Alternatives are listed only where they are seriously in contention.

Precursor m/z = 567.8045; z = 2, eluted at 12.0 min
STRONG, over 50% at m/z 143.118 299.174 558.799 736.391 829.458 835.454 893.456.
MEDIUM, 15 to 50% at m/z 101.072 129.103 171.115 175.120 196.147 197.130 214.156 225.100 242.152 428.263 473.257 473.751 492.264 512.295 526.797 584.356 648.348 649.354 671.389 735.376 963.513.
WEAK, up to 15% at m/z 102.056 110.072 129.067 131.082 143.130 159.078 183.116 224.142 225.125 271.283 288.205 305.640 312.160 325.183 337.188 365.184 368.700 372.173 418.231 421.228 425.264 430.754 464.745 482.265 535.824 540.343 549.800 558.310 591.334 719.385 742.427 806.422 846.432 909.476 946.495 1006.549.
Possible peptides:
  QLSASGVAVM(+15.99)R | firm
Modified residues: oxidation on M10 | Precursor mass error: +7.2 ppm | Explained intensity: 44% | Cleavages seen: 9 of 10 | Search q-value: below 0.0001 | Source protein: Precorrin-6A reductase (DEACI_1646, A0A8S0VWL2) | Location: 17-27 | Organism: Acididesulfobacillus acetoxydans | Observed mass: 1133.594 Da
Peak annotations: 175.120 = y1, 421.228 = y3, 492.264 = y4, 591.334 = y5, 648.348 = y6, 735.376 = y7, 806.422 = y8, 893.456 = y9, 1006.549 = y10, 242.152 = b2, 428.263 = y4-CH4SO, 584.356 = y6-CH4SO, 671.389 = y7-CH4SO, 742.427 = y8-CH4SO, 829.458 = y9-CH4SO, 224.142 = b2-H2O, 225.125 = b2-NH3, 312.160 = b3-NH3, 101.072 = a1, 214.156 = a2, 558.799 = precursor-H2O++

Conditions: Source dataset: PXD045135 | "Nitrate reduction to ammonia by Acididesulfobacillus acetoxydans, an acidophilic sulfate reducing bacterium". Origin (species): Acididesulfobacillus acetoxydans. The protease used was trypsin. Note that the data were acquired on Orbitrap Exploris 480 with HCD fragmentation.